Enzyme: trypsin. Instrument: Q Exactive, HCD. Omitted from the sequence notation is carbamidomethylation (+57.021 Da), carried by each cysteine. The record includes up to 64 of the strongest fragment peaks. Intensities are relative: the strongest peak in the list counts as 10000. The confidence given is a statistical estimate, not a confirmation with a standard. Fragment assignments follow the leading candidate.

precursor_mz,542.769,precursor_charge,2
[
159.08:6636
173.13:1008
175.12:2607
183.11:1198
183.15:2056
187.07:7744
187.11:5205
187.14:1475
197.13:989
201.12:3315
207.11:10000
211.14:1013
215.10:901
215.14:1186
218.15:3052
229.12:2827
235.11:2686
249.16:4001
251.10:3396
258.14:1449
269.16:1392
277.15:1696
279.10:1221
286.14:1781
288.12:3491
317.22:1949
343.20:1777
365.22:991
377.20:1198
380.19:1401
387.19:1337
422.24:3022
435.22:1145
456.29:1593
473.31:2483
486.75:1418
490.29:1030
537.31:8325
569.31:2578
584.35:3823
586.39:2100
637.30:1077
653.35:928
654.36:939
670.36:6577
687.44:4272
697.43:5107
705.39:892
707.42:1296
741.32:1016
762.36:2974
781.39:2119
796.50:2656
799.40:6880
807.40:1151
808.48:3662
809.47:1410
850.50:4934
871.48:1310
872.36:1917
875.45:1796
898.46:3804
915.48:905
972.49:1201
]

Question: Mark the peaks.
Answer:
y2: 218.15
y3: 365.22
y4: 422.24
y5: 569.31
y6: 670.36
y7: 799.40
y8: 898.46
b2: 187.07
b3: 286.14
y2-NH3: 201.12
y7-H2O: 781.39
a2: 159.08
a3: 258.14

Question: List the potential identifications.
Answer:
- GEVETFGFAK 0.99

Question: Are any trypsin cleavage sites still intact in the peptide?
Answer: No missed cleavages.

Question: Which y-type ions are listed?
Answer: y2, y3, y4, y5, y6, y7 and y8.

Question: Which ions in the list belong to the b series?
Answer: b2 and b3.

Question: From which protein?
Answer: Arginine biosynthesis bifunctional protein ArgJ (argJ, O67100), residues 154 to 163.